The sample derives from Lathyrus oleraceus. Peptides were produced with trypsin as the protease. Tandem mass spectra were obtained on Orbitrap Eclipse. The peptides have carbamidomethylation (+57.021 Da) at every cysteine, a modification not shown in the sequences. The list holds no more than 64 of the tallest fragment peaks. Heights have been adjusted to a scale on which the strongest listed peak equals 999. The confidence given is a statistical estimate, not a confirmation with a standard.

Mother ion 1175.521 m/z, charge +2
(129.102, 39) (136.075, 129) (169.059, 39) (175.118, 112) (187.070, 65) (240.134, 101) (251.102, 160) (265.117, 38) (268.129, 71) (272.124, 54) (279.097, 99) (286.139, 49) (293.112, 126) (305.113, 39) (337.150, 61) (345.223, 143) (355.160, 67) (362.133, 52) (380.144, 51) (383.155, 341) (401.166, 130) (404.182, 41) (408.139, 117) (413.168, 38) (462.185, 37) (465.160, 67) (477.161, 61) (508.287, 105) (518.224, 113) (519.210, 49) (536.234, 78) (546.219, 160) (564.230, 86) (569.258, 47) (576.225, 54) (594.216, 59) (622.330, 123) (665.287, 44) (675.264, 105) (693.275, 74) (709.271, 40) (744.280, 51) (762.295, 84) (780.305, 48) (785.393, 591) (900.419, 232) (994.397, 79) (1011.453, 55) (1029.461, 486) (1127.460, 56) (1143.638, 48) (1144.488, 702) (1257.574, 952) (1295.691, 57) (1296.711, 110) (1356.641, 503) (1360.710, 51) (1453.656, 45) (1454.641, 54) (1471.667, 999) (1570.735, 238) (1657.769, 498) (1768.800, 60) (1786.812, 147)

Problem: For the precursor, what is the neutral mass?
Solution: The m/z less the proton mass (1.00728), all multiplied by 2, is 2349.027 Da.

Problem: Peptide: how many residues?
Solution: 20 amino acid residues.

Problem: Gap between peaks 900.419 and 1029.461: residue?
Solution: A difference of 129.042 is observed; it matches glutamate (E), residue mass 129.043.

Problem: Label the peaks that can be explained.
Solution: y1 = 175.118; y3 = 345.223; y4 = 508.287; y5 = 622.330; y6 = 785.393; y7 = 900.419; y8 = 1029.461; y9 = 1144.488; y10 = 1257.574; y11 = 1356.641; y12 = 1471.667; y13 = 1570.735; y14 = 1657.769; y15 = 1786.812; b2 = 187.070; b3 = 286.139; b4 = 401.166; b5 = 564.230; b6 = 693.275; b7 = 780.305; b9 = 994.397; y8-H2O = 1011.453; y9-NH3 = 1127.460; y12-H2O = 1453.656; y12-NH3 = 1454.641; y15-H2O = 1768.800; b2-H2O = 169.059; b3-H2O = 268.129; b4-H2O = 383.155; b5-H2O = 546.219; b6-H2O = 675.264; b7-H2O = 762.295; a5 = 536.234; int DY-CO = 251.102; int YE-CO = 265.117; int GVD = 272.124; int DY = 279.097; int YE = 293.112; int YES-H2O = 362.133; int YES = 380.144; int DYE = 408.139; imm Y = 136.075

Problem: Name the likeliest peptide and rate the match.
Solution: EGVDYESVDVLDEDYNYGLR (confidence 99%)

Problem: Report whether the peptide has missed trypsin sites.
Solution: None.